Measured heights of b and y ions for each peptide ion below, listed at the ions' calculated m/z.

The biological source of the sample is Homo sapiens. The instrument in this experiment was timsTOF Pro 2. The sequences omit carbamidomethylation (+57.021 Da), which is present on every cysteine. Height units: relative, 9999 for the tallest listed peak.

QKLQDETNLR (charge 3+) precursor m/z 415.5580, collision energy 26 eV
257.161/550(b2) 288.203/1883(y2) 307.169/1189(b5++) 370.245/1806(b3) 371.690/1112(b6++)
374.185/374(y6++) 402.246/8114(y3) 422.214/771(b7++) 479.235/881(b8++) 494.757/253(y8++)
498.303/1079(b4) 503.294/9999(y4) 558.804/2070(y9++) 613.330/1189(b5) 632.336/5034(y5)
742.373/496(b6) 747.363/6420(y6) 843.421/694(b7) 875.422/4360(y7) 988.506/2929(y8)

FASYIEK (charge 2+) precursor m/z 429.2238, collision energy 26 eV
219.113/940(b2) 276.155/3354(y2) 306.145/1661(b3) 389.239/2037(y3) 469.208/1128(b4)
552.303/2634(y4) 582.292/815(b5) 639.335/9999(y5) 710.372/3542(y6)

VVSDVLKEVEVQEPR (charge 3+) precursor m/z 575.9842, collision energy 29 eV
371.229/3296(b7++) 401.203/5053(b4) 401.214/6591(y3) 500.271/7582(b5) 529.273/2417(y4)
599.340/1099(b11++) 613.356/6591(b6) 613.841/7470(y10++) 628.341/6591(y5) 663.375/7690(y11++)
720.888/8788(y12++) 757.384/7250(y6) 764.404/8241(y13++) 813.938/9999(y14++) 856.452/2417(y7)
870.493/2746(b8) 985.495/1099(y8) 1113.590/6484(y9)

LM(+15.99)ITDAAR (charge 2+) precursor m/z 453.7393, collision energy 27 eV
246.156/743(y2) 261.127/2505(b2) 317.193/1832(y3) 374.211/790(b3) 432.220/1548(y4)
475.258/340(b4) 533.268/4873(y5) 590.285/403(b5) 646.352/9999(y6) 661.323/269(b6)
793.387/2219(y7)

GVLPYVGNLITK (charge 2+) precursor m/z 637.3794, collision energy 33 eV
270.181/4130(b3) 361.245/3205(y3) 367.234/1250(b4) 474.329/543(y4) 530.297/2717(b5)
588.372/3205(y5) 629.366/7719(b6) 645.393/6142(y6) 744.461/9511(y7) 907.525/5761(y8)
1004.578/9999(y9) 1026.598/2336(b10) 1117.662/2445(y10)

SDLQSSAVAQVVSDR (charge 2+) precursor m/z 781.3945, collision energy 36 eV
316.150/5165(b3) 377.178/5668(y3) 444.209/7416(b4) 476.246/4084(y4) 531.241/7333(b5)
575.315/5165(y5) 618.273/2749(b6) 689.310/6332(b7) 703.373/6918(y6) 774.410/9999(y7)
788.378/4917(b8) 859.416/2167(b9) 873.479/8417(y8) 944.516/5248(y9) 987.474/2834(b10)
1031.548/3083(y10) 1086.543/1166(b11) 1118.580/3415(y11) 1185.611/3249(b12) 1246.639/2917(y12)
1272.643/2834(b13)

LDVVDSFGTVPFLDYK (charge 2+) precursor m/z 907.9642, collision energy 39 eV
310.176/4736(y2) 328.187/4824(b3) 425.203/2368(y3) 427.255/3508(b4) 542.282/6054(b5)
629.314/1842(b6) 776.383/4211(b7) 782.408/9999(y6) 881.477/1930(y7) 934.452/4123(b9)
982.524/4035(y8) 1033.520/5439(b10) 1039.546/8070(y9) 1186.614/3596(y10) 1273.646/5703(y11)
1388.673/1140(y12) 1505.752/2807(b14)

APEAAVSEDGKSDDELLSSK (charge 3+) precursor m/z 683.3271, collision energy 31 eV
298.140/4018(b3) 369.177/5795(b4) 434.261/934(y4) 539.282/8598(b6) 561.288/6821(y10++)
589.799/8876(y11++) 626.314/2524(b7) 676.388/934(y6) 755.349/5048(y14++) 755.357/8036(b8)
791.415/2055(y7) 804.884/4580(y15++) 840.402/1869(y16++) 875.921/9999(y17++) 906.441/2149(y8)
940.442/7475(y18++) 993.474/2617(y9) 1372.586/3457(b14)

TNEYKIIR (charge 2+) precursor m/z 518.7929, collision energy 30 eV
216.098/1537(b2) 288.203/4799(y2) 345.140/3874(b3) 401.287/3515(y3) 508.204/1053(b4)
529.382/8505(y4) 636.299/2590(b5) 692.445/9999(y5) 749.383/1810(b6) 821.488/7074(y6)
862.467/1137(b7) 935.531/947(y7)

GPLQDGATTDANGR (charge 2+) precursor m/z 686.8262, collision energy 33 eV
346.183/7499(y3) 633.295/4375(y6) 805.380/6122(y8) 862.401/9999(y9) 977.428/6000(y10)
1218.571/2624(y12)

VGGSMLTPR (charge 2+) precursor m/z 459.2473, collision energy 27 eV
272.172/4294(y2) 301.151/3532(b4) 373.219/6088(y3) 432.191/3532(b5) 486.303/5761(y4)
545.275/2610(b6) 617.344/8422(y5) 646.323/1793(b7) 704.376/2445(y6) 761.397/9999(y7)
818.419/9237(y8)

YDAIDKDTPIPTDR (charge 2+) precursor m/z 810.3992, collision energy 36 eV
463.219/3999(b4) 488.246/6098(y4) 578.246/6899(b5) 698.383/2400(y6) 799.431/4599(y7)
821.368/4799(b7) 914.458/9999(y8) 922.415/6401(b8)